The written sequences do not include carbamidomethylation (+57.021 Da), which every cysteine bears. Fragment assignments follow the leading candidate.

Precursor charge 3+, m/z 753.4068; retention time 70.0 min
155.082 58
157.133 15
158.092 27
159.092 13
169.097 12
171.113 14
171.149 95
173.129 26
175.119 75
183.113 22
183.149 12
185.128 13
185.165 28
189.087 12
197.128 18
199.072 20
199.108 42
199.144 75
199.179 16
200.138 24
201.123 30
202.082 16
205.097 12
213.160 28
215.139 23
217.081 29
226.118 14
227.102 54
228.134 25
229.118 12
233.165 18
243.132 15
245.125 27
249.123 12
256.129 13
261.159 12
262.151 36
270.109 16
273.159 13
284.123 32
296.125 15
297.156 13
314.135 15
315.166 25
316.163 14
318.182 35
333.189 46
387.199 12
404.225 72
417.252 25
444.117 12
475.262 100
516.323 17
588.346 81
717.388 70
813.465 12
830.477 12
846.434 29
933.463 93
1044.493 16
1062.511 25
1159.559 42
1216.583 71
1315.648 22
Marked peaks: int(GP) (155.082); int(LA-CO) (157.133); y(1)-NH3+ (158.092); int(LG) (171.113); a(2)+ (171.149); int(SL-CO) (173.129); y(1)+ (175.119); int(SL-H2O) (183.113); int(LA) (185.128); int(VL-CO) (185.165); int(ES-CO) (189.087); int(ES-H2O) (199.072); int(PE-CO) (199.108); b(2)+ (199.144); int(LN-CO) (200.138); int(SL) (201.123); int(NS) (202.082); int(GF) (205.097); int(VL) (213.160); int(EL-CO) (215.139); int(ES) (217.081); int(PE) (227.102); int(LN) (228.134); int(FL-CO) (233.165); int(EL) (243.132); y(2)-NH3+ (245.125); int(FL) (261.159); y(2)+ (262.151); int(GPE) (284.123); int(PES-H2O) (296.125); int(LNS-H2O) (297.156); int(PES) (314.135); int(LNS) (315.166); y(3)-NH3+ (316.163); int(LGF) (318.182); y(3)+ (333.189); y(4)-NH3+ (387.199); y(4)+ (404.225); int(VLGF) (417.252); y(5)+ (475.262); b(5)+ (516.323); y(6)+ (588.346); y(7)+ (717.388); b(8)+ (830.477); y(8)+ (846.434); y(9)+ (933.463); y(10)-H2O+ (1044.493); y(10)+ (1062.511); y(11)+ (1159.559); y(12)+ (1216.583); y(13)+ (1315.648)
Best match: VVLGFLNSLVGPESEELAAASR
Confidence: 0.99
PTMs: none
Chemical formula: C100H164N26O33
Precursor error: +1.4 ppm
Share of listed intensity explained: 91%
Bond coverage: 16 of 21
Precursor neutral mass: 2257.199 Da

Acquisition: The protease used was trypsin. Spectra were acquired by HCD fragmentation.